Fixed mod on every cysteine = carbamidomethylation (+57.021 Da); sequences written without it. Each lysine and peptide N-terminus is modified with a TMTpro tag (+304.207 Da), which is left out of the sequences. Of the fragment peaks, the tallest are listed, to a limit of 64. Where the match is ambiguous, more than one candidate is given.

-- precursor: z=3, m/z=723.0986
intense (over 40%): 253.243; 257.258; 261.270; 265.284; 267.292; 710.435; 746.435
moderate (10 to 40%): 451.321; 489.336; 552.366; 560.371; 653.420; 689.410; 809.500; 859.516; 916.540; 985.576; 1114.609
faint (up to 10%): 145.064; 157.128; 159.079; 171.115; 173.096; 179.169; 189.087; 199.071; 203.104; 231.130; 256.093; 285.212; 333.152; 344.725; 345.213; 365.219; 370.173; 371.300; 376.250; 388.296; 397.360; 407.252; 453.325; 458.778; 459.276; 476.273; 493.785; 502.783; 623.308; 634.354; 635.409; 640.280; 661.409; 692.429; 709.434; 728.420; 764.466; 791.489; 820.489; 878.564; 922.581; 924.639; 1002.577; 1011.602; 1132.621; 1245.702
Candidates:
- AIAEGLGSELLVGTTK 0.99
Chemical formula: C84[13C]14H169N19[15N]4O30; Monoisotopic mass: 2166.2757 Da; Precursor mass error: -0.8 ppm; Backbone bonds with an ion: 14 of 15; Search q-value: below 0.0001
Peak annotations: 451.321: y1, 552.366: y2, 653.420: y3, 710.435: y4, 809.500: y5, 922.581: y6, 376.250: b1, 489.336: b2, 560.371: b3, 689.410: b4, 746.435: b5, 859.516: b6, 916.540: b7, 1132.621: b9, 1245.702: b10, 635.409: y3-H2O, 692.429: y4-H2O, 791.489: y5-H2O, 728.420: b5-H2O, 985.576: b8-H2O, 1114.609: b9-H2O, 203.104: int(TT)

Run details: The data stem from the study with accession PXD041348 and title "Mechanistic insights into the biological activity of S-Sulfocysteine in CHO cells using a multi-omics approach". The sample was taken from Cricetulus griseus. The sample: run type: fraction series; strain: CHO-K1 GS; material: cells; extract: tryptic peptides, high pH reversed-phase fraction; fraction: fraction 3. Protease used: trypsin. The peptides were measured on timsTOF Pro.